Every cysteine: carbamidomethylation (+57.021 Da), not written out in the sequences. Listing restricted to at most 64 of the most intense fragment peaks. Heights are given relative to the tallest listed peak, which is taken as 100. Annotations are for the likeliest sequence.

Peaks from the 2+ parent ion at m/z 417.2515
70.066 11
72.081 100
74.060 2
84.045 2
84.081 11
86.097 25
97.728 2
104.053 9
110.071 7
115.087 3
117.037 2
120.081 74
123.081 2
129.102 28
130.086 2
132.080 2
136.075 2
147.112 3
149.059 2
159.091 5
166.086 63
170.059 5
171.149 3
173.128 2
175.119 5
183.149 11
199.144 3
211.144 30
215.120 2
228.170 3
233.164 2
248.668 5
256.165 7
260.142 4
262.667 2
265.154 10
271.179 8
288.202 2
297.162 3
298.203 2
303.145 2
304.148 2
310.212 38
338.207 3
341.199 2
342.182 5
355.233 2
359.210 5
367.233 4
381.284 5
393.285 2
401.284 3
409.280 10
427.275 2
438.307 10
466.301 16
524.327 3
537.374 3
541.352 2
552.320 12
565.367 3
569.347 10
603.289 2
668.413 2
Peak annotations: immonium V at 72.081, immonium F at 120.081, y1 at 166.086, internal PLV at 310.212, internal PL at 211.144, immonium L/I at 86.097, b5-NH3 at 552.320, immonium P at 70.066, internal PL-CO at 183.149, immonium K-NH3 at 84.081, internal KPLV at 438.307, internal PLVV at 409.280, y2 at 265.154, b5 at 569.347, immonium M at 104.053, b2 at 260.142, internal VV-CO at 171.149, internal VV at 199.144, b6 at 668.413, a5 at 541.352
ID: MKPLVVF (prob. 55%)

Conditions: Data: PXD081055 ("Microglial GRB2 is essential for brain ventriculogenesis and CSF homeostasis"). The specimen is from Mus musculus. Sample details: material: whole brain; genotype: wild type (Grb2 fl/fl control). Cleavage enzyme: trypsin. Instrument = Q Exactive Plus; fragmentation = HCD.